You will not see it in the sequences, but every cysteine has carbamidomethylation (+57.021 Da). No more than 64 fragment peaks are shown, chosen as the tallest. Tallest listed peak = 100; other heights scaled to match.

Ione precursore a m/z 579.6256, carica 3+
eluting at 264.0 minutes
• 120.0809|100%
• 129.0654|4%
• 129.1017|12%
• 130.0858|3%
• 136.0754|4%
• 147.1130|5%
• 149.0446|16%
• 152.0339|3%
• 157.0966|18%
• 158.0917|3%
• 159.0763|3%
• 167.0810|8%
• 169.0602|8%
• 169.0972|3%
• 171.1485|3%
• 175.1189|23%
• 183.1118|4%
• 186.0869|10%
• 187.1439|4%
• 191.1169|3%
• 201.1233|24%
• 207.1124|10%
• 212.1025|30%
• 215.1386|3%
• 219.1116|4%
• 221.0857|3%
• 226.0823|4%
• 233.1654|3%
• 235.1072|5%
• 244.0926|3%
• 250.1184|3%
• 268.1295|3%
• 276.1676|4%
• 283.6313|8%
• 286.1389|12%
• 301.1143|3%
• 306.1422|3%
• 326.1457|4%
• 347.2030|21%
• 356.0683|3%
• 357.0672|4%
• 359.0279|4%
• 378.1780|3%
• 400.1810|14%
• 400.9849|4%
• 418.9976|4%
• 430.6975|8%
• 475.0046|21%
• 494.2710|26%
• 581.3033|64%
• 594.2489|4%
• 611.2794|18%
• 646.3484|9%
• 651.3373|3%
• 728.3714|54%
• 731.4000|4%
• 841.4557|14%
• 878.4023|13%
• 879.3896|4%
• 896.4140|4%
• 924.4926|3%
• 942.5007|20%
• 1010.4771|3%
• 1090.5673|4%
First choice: VGENPNPSTLFSFATR - 99%
Modifications: none
Calculated mass: 1735.8529 Da
Precursor mass error: +1.2 ppm
Intensity explained: 73%
Bond coverage: 12 of 15
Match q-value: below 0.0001
Source protein: Clathrin heavy chain (TRIADDRAFT_51044, B3SAN9)
Location: 206-221
Order not fixed by the main ion series: V1-G2, P5-N6, P7-S8
Annotation: 120.0809 imm. F | 129.1017 a2 | 157.0966 b2 | 158.0917 y1-NH3 | 175.1189 y1 | 187.1439 int TL-CO | 191.1169 int FA-CO | 207.1124 int FS-CO | 212.1025 int NP | 215.1386 int TL | 219.1116 int FA | 226.0823 int EN-H2O | 235.1072 int FS | 244.0926 int EN | 268.1295 b3-H2O | 276.1676 y2 | 286.1389 b3 | 301.1143 int GEN | 306.1422 int SFA | 326.1457 int NPN | 347.2030 y3 | 400.1810 b4 | 494.2710 y4 | 581.3033 y5 | 594.2489 b6-NH3 | 611.2794 b6 | 728.3714 y6 | 841.4557 y7 | 878.4023 b9-H2O | 879.3896 b9-NH3 | 896.4140 b9 | 924.4926 y8-H2O | 942.5007 y8

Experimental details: This one is from Trichoplax sp. H2. Experimental condition: material: whole animals. The protein sample was treated with trypsin for digestion. Measured on Q Exactive (HCD).